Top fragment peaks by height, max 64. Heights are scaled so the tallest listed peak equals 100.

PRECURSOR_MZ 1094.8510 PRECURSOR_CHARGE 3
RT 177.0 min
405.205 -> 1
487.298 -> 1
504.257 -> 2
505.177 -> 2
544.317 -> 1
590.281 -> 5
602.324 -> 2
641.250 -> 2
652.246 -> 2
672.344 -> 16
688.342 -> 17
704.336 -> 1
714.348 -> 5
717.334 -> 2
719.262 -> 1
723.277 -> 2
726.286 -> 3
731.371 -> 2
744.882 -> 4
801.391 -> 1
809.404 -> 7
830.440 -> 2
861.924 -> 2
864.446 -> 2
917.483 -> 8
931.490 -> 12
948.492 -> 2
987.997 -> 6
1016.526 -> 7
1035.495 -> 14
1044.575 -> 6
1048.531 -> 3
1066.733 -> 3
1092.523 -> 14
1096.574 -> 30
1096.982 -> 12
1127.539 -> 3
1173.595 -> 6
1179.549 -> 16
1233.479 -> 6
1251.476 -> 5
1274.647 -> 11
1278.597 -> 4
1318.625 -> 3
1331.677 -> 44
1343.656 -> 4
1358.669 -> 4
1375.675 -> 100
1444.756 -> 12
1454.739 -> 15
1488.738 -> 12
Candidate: AGTAGDGETC[+57.0215]TETPVISFLPVSGPEHPAGGSQR [90%]
Mods: carbamidomethylation on C10; Monoisotopic mass: 3281.5259 Da; Mass error: +1.6 ppm; Matched intensity: 54%; Backbone bonds with an ion: 10 of 32; Protein match: Inhibitor of cysteine protease 2 (BN1205_020190, B9PFS7); Observed mass: 3281.531 Da
What each peak is:
405.205 -> 1 y8++
487.298 -> 1 n/a
504.257 -> 2 y5
505.177 -> 2 n/a
544.317 -> 1 internal-PVISF
590.281 -> 5 y12++
602.324 -> 2 n/a
641.250 -> 2 b8-H2O
652.246 -> 2 n/a
672.344 -> 16 y7
688.342 -> 17 y14++
704.336 -> 1 n/a
714.348 -> 5 n/a
717.334 -> 2 n/a
719.262 -> 1 n/a
723.277 -> 2 n/a
726.286 -> 3 n/a
731.371 -> 2 n/a
744.882 -> 4 y15++
801.391 -> 1 n/a
809.404 -> 7 y8
830.440 -> 2 n/a
861.924 -> 2 y17++
864.446 -> 2 n/a
917.483 -> 8 n/a
931.490 -> 12 n/a
948.492 -> 2 n/a
987.997 -> 6 n/a
1016.526 -> 7 y20++
1035.495 -> 14 y10
1044.575 -> 6 n/a
1048.531 -> 3 n/a
1066.733 -> 3 n/a
1092.523 -> 14 y11
1096.574 -> 30 n/a
1096.982 -> 12 n/a
1127.539 -> 3 n/a
1173.595 -> 6 y23-NH3++
1179.549 -> 16 y12
1233.479 -> 6 b13-H2O
1251.476 -> 5 b13
1274.647 -> 11 n/a
1278.597 -> 4 n/a
1318.625 -> 3 n/a
1331.677 -> 44 n/a
1343.656 -> 4 n/a
1358.669 -> 4 y14-NH3
1375.675 -> 100 y14
1444.756 -> 12 n/a
1454.739 -> 15 n/a
1488.738 -> 12 y15

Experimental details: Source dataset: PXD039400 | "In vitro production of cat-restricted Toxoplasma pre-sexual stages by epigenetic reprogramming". Species in the dataset: Homo sapiens and Toxoplasma gondii RH. Experimental condition: strain: RH AP2XII-1 mAID / AP2XI-2 mAID; material: infected human foreskin fibroblast cells; genotype: AP2XII-1 and AP2XI-2 conditional double knockdown (auxin-inducible degron); treatment: indole-3-acetic acid (AP2 depletion); time: 48 h; medium: DMEM with 10% fetal bovine serum. For digestion, trypsin was used. Analysis was carried out on Q Exactive HF.